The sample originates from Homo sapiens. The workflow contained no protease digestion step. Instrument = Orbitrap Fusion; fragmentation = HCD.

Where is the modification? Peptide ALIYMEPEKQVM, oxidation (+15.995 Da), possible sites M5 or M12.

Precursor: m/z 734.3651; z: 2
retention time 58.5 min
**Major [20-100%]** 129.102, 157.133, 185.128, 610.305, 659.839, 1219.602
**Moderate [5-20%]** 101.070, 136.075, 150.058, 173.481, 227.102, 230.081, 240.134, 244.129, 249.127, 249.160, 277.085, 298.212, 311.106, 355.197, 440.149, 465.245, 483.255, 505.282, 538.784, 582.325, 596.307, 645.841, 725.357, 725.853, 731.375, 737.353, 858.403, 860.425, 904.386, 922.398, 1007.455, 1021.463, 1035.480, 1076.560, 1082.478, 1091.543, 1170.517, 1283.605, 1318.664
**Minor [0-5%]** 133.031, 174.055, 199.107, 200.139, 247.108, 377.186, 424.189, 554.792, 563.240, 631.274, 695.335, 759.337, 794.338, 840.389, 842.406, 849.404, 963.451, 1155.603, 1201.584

For b10++ at 610.305, b11++ at 659.839 and b10 at 1219.602, M5 gives a match and placement on M12 gives none. The modification sits at M5, so the peptide is ALIYM[+15.9949]EPEKQVM.

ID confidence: firm, 99%
Annotation:
150.06	y1
249.13	y2
377.19	y3
505.28	y4
731.38	y6
860.43	y7
1007.46	y8
1170.52	y9
1283.61	y10
185.13	b2
298.21	b3
737.35	b6
963.45	b8
1091.54	b9
1219.60	b10
610.31	b10++
1318.66	b11
659.84	b11++
842.41	y7-H2O
1155.60	b10-CH4SO
1201.58	b10-H2O
157.13	a2
725.36	precursor-H2O++
725.85	precursor-NH3++
199.11	int(EP-CO)
227.10	int(EP)
277.09	int(M[+15.9949]E)
311.11	int(YM[+15.9949])
355.20	int(PEK)
424.19	int(IYM[+15.9949])
440.15	int(YM[+15.9949]E)
483.26	int(PEKQ)
582.33	int(PEKQV)
101.07	Q immonium
136.08	Y immonium